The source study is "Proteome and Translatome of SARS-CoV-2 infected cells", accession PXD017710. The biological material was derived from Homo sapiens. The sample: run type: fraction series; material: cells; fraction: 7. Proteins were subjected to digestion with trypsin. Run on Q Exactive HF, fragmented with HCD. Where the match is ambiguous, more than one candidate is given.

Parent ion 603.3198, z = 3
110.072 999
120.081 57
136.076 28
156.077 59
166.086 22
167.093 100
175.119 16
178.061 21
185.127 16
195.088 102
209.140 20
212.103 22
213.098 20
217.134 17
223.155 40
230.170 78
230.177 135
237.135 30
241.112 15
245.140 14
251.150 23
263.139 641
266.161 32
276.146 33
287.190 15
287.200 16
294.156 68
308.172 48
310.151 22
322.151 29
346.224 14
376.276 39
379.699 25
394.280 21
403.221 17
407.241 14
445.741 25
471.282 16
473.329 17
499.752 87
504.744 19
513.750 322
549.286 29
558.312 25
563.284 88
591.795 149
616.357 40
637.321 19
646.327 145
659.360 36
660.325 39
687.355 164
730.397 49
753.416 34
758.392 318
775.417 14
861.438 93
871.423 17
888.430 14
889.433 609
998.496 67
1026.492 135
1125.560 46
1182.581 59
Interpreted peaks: 166.086: y1; 263.139: y2; 287.190: b1; 471.282: b3; 558.312: b4; 687.355: b5; 758.392: b6; 889.433: b7; 1026.492: b8; 513.750: b8^2+; 1125.560: b9; 563.284: b9^2+; 1182.581: b10; 591.795: b10^2+; 660.325: b11^2+; 871.423: b7-H2O; 504.744: b8-H2O^2+; 659.360: a5; 730.397: a6; 861.438: a7; 998.496: a8; 167.093: internal GH-CO; 195.088: internal GH; 209.140: internal HV-CO; 223.155: internal HL-CO; 237.135: internal HV; 251.150: internal HL; 294.156: internal HVG; 308.172: internal GHL; 407.241: internal VGHL; 110.072: Imm-H; 120.081: Imm-F; 230.170: cleaved tag
Call: [TMT6plex]-GPSSEAMHVGHLIPF (99%)
Monoisotopic mass: 1806.9290 Da | Bonds covered: 12 of 14 | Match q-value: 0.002 | Neutral mass: 1806.938 Da | Residues the ladder does not order: P2-S3